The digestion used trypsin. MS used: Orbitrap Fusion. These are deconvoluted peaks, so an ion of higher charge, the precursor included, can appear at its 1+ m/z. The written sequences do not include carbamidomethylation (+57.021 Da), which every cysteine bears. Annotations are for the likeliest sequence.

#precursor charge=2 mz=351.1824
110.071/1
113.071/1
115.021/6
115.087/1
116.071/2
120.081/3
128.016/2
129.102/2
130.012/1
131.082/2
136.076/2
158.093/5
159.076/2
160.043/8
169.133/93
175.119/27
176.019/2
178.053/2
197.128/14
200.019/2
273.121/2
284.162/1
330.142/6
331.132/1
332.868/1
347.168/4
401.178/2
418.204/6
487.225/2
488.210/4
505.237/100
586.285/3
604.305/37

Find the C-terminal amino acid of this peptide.
Arginine (R).

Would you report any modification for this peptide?
Negative.

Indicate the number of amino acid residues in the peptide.
Number of residues: 7.

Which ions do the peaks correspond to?
- 175.119: y1 +R
- 347.168: y3 +GD
- 505.237: y5 +GT
- 604.305: y6 +V
- 197.128: b2 +PV
- 158.093: y1-17
- 273.121: y2-17
- 330.142: y3-17
- 487.225: y5-18
- 488.210: y5-17
- 169.133: a2
- 131.082: internal GT-28
- 159.076: internal GT

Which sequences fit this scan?
- PVGTGDR (prob. 95%)

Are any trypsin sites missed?
It has none.

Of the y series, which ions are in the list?
y1, y3, y5 and y6.

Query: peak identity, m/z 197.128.
The signal at m/z 197.128 corresponds to b2, namely the first 2 residues (PV), charge 1+.